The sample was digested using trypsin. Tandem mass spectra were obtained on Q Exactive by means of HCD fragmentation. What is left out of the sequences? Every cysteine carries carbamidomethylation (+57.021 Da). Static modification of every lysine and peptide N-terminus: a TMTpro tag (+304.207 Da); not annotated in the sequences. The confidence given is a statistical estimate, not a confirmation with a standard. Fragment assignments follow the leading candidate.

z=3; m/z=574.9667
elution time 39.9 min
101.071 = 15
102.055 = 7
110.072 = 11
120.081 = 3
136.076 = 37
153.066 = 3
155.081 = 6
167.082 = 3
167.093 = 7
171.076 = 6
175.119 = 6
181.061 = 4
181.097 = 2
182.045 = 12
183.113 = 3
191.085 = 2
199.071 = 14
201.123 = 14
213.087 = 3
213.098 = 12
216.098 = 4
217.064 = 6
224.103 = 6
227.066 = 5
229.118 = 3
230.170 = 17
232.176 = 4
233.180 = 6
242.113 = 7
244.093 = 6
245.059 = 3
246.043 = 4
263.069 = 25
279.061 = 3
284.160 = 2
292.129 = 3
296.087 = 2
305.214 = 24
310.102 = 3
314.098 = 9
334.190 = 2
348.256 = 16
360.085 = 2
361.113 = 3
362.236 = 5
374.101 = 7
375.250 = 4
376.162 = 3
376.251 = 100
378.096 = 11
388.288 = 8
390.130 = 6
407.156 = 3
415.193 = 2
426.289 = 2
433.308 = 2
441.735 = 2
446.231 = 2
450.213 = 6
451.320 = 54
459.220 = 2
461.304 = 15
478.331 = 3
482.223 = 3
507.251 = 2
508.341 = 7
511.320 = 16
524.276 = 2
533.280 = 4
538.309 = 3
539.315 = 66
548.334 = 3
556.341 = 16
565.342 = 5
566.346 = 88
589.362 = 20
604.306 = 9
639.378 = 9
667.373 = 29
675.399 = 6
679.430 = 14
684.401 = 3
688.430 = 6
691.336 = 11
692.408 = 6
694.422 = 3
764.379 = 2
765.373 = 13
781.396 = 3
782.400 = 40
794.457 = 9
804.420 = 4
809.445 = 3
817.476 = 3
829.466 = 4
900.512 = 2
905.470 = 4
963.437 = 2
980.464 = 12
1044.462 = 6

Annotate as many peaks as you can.
y1 451.320, y2 566.346, y3 679.430, y4 794.457, b1 376.251, b2 539.315, b3 667.373, b4 782.400, b6 1044.462, y1-H2O 433.308, y2-H2O 548.334, b4-NH3 765.373, b6-CH4SO 980.464, a1 348.256, a2 511.320, a3 639.378, DI-CO internal 201.123, QD-CO internal 216.098, DI internal 229.118, QD internal 244.093, DM(ox) internal 263.069, YQ internal 292.129, DM(ox)D internal 378.096, YQD internal 407.156, Q immonium 101.071, Y immonium 136.076, intact tag 305.214

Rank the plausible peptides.
AYQDM(ox)DIDK
Conf.: secure
Other possibilities: n/a

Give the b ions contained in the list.
b1, b2, b3, b4 and b6.